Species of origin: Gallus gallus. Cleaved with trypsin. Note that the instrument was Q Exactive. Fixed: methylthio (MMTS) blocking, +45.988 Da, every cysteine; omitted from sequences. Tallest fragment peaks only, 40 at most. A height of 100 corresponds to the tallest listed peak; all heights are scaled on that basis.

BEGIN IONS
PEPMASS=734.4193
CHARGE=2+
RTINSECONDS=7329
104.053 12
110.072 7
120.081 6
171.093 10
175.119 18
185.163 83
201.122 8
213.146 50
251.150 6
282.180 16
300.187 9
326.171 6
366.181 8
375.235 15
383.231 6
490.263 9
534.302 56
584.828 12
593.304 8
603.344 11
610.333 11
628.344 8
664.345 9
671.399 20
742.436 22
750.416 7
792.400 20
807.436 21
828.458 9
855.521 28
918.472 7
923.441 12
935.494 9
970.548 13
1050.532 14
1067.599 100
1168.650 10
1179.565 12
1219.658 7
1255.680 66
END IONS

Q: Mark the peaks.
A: 175.119 = y1 +R, 671.399 = y5, 742.436 = y6 +A, 855.521 = y7 +L, 970.548 = y8 +D, 1067.599 = y9 +P, 534.302 = y9^2, 1168.650 = y10 +T, 584.828 = y10^2, 1255.680 = y11 +S, 628.344 = y11^2, 282.180 = b3-H2O, 383.231 = b4-H2O, 185.163 = a2, 201.122 = int IS, 326.171 = int PDL, 110.072 = imm(H), 120.081 = imm(F)

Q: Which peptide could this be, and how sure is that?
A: VISTPDLAHFLVR
Match probability: 0.99
Other contenders: none close
Likely co-fragmented peptide: LHDINAQMVEDQGFLDSLR/3 at m/z 734.36, with 251.150 = b2, 375.235 = y3, 490.263 = y4, 593.304 = b5, 603.344 = y5, 664.345 = b6, 750.416 = y6, 792.400 = b7, 807.436 = y7, 923.441 = b8, 935.494 = y8, 1179.565 = y10